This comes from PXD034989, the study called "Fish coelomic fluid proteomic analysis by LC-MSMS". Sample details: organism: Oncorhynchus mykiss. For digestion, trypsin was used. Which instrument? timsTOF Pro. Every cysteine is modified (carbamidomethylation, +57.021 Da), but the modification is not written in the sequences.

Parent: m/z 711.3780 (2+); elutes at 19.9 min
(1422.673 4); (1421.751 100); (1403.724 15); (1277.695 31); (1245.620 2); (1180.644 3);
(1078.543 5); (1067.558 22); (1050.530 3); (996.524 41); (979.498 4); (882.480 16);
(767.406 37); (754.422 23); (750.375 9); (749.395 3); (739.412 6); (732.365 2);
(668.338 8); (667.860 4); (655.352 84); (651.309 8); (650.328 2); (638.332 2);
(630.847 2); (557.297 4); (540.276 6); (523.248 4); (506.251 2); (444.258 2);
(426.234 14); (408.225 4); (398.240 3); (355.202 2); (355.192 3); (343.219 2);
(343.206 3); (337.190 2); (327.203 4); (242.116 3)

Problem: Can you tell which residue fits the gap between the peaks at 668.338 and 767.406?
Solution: A difference of 99.068 is observed; it matches valine (V), residue mass 99.068.

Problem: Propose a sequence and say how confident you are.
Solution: SGPLANQVPNTPAR
How sure: 99%

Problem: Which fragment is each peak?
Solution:
b_3: 242.116
a_4: 327.203
b_4-H2O: 337.190
y_3: 343.206
b_4: 355.202
a_5: 398.240
b_5-H2O: 408.225
b_5: 426.234
y_4: 444.258
b_6-NH3: 523.248
b_6: 540.276
y_6-NH3: 638.332
b_7-H2O: 650.328
b_7-NH3: 651.309
y_6: 655.352
y_13^2: 667.860
b_7: 668.338
a_8: 739.412
b_8-H2O: 749.395
b_8-NH3: 750.375
y_7: 754.422
b_8: 767.406
y_8: 882.480
y_9-NH3: 979.498
y_9: 996.524
y_10-NH3: 1050.530
y_10: 1067.558
y_11: 1180.644
y_12: 1277.695
prec: 1421.751

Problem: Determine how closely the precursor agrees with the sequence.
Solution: The calculated m/z is 711.3784, so the error is -0.6 ppm.

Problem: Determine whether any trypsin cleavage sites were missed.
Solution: None present.

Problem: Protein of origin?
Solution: Complement C3 (GSONMT00020946001, A0A060XVF4, Oncorhynchus mykiss), residues 956 to 969 (other genes whose proteins hold it: 2).